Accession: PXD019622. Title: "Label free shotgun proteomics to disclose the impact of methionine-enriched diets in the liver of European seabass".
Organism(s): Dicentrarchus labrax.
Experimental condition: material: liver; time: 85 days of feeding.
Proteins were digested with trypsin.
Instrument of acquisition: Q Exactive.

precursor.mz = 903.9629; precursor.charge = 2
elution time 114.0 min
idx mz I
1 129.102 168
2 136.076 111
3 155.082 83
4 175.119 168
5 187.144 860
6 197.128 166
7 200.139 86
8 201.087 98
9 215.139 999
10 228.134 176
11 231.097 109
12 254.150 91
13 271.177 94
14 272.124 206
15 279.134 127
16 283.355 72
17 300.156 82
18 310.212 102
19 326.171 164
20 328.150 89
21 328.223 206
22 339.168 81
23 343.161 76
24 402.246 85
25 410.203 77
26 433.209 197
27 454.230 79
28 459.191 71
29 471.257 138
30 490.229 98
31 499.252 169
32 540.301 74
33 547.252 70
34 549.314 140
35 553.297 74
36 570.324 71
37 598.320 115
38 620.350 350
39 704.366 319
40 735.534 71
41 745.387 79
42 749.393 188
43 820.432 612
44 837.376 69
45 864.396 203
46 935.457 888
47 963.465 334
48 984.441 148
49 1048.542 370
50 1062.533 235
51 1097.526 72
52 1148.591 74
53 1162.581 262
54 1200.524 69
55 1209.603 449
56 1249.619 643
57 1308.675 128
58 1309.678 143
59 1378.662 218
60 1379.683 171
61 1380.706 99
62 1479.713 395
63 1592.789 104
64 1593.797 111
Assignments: 175.12 is y1; 187.14 is a2; 197.13 is b2-18; 200.14 is int NI-28; 201.09 is int AE; 215.14 is b2; 228.13 is int NI; 231.10 is int TE; 271.18 is y2-17; 272.12 is int AEA; 300.16 is int IDA; 310.21 is b3-18; 328.22 is b3; 343.16 is int NID; 402.25 is y3; 540.30 is b5-18; 549.31 is y4; 620.35 is y5; 749.39 is y6; 820.43 is y7; 935.46 is y8; 1048.54 is y9; 1162.58 is y10; 1249.62 is y11; 1378.66 is y12; 1479.71 is y13; 1592.79 is y14; 1593.80 is y14 M+1
Proposed peptide: TLLTESNIDAEAFNLR (99%)
Mods: none
Chemical formula: C78H127N21O28
Calculated mass: 1805.9159 Da
Precursor mass error: -2.6 ppm
Share of listed intensity explained: 62%
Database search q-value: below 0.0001
Protein: Ankyrin repeat and FYVE domain containing 1 (ankfy1, A0A8C4E7S8)
Species: Dicentrarchus labrax
Precursor neutral mass: 1805.911 Da
Residues the ladder does not order: T1-L2, N14-L15